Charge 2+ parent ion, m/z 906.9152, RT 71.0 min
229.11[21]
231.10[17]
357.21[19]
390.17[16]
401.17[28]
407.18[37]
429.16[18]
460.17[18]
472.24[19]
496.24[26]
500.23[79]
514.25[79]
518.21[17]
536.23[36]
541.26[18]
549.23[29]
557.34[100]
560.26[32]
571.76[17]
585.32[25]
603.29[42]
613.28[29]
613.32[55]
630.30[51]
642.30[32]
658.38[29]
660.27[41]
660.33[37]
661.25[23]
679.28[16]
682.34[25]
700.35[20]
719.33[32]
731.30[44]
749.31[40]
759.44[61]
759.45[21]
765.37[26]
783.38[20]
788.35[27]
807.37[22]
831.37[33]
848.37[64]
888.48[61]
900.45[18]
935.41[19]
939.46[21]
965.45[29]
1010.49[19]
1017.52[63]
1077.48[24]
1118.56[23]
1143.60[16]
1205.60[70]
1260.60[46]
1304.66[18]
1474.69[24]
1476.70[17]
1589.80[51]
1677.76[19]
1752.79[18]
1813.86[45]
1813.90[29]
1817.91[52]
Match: EAFSNEAVSAATVETESA, fairly confident
Modifications: none | Molecular formula: C75H117N19O33 | Calculated monoisotopic mass: 1811.8061 Da | Precursor mass error: +5.4 ppm | Share of listed intensity explained: 20% | Bond coverage: 8 of 17 | Taxon: Schizosaccharomyces pombe | Residues the ladder does not order: E1-N5, E6-A7, T12-V13, T15-A18
Labelled peaks: 407.18 y4+, 518.21 y5-H2O+, 536.23 y5+, 549.23 b5+, 660.27 b6-H2O+, 661.25 b6-NH3+, 731.30 b7-H2O+, 749.31 b7+, 807.37 y8+, 848.37 b8+, 935.41 b9+, 965.45 y10+, 1077.48 b11+

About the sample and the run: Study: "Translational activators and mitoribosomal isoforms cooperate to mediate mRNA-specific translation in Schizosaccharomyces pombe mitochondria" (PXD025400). The sample analysed here came from Schizosaccharomyces pombe 927. Recorded for this sample: material: mitochondria; extract: anti-cMyc immunoprecipitate. Digestion of the proteins employed trypsin. The spectra were recorded on timsTOF Pro.